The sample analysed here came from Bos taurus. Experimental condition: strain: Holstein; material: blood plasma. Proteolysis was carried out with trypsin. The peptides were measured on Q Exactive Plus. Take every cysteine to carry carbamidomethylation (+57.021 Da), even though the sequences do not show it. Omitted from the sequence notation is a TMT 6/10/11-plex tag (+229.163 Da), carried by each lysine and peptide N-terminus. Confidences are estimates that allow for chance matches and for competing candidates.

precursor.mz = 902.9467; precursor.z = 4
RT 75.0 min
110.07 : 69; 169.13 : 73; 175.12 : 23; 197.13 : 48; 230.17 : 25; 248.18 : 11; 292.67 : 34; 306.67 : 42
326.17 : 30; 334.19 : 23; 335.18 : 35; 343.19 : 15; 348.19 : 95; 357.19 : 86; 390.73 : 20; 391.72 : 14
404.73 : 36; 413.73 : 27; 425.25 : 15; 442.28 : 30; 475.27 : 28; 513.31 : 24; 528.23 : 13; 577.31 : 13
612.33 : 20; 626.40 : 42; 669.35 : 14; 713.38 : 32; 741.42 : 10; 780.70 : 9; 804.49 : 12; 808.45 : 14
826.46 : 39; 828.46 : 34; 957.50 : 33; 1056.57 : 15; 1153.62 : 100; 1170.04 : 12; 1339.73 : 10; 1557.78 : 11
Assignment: SGTHTLPVEQGDMQGHFSMSVPVESDIAPVAR (high)
Modified residues: only the fixed ones; Molecular formula: C152[13C]4H247N42[15N]O51S2; Monoisotopic mass: 3607.7602 Da; Backbone bonds with an ion: 15 of 31; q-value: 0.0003; Protein match: Alpha-2-macroglobulin (A2M, Q7SIH1); Position in protein: 508-539; Neutral mass: 3607.758 Da; Stretches of unproven order: S1-T3, P7-F17, S18-M19, S20-V21, P29-A31
Fragment matches:
mz,ion
1153.62,y11
348.19,b5-H2O^2
357.19,b5^2
169.13,internal-PV-CO
110.07,immonium H
197.13,internal-PV
626.40,y6
306.67,b4^2
826.46,b6
404.73,b6-H2O^2
828.46,y8
957.50,y9
713.38,b5
326.17,internal-PVE
442.28,y4
475.27,b3
413.73,b6^2
230.17,whole tag
513.31,y5
175.12,y1
612.33,b4
1056.57,y10
425.25,y4-NH3
808.45,b6-H2O
577.31,y11^2
528.23,internal-PVESD
1170.04,b20-H2O^2
1557.78,y15
741.42,y7
1339.73,y13